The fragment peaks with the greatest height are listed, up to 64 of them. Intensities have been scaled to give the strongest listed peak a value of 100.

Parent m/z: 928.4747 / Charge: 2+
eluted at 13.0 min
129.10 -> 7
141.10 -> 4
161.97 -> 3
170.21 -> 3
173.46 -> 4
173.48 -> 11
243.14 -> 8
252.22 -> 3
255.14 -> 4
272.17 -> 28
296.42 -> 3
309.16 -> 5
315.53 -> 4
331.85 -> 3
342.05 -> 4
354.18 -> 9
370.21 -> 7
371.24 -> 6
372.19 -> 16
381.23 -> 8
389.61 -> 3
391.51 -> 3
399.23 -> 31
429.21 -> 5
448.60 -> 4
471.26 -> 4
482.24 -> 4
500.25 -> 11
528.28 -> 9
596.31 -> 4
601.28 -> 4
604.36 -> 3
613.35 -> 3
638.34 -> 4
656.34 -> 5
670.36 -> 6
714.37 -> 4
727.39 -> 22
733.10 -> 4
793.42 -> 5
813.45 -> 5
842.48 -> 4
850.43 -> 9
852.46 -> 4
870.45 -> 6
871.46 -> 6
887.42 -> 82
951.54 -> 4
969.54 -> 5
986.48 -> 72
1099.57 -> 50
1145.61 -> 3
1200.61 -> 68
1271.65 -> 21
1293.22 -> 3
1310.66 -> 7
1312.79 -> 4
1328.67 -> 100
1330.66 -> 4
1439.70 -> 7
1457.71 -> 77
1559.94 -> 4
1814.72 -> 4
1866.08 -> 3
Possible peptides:
#1 GVK[GG]EGATLVC[Carbamidomethyl]GGNQVPR: 99%
Molecular formula: C76H130N26O26S
Intensity explained: 81%
Source protein: Cytosolic 10-formyltetrahydrofolate dehydrogenase (Aldh1l1, Q8R0Y6)
Fragment annotation:
mz,ion
129.10,a2
255.14,y2-NH3
272.17,y2
354.18,K[GG]E-H2O internal
371.24,y3
372.19,K[GG]E internal
381.23,b3-H2O
399.23,b3
429.21,K[GG]EG internal
500.25,K[GG]EGA internal
528.28,b4
596.31,y5-NH3
613.35,y5
656.34,b6
670.36,y6
727.39,y7
850.43,y15++
852.46,b8-H2O
887.42,y8
969.54,b9
986.48,y9
1099.57,y10
1200.61,y11
1271.65,y12
1310.66,y13-H2O
1328.67,y13
1439.70,y14-H2O
1457.71,y14

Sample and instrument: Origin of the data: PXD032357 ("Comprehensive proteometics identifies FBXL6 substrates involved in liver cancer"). The sample comes from Mus musculus. Conditions of this sample: material: liver tissue; health: tumour-adjacent tissue. The protease here was trypsin. The spectra come from Orbitrap Fusion, and fragmentation was by HCD.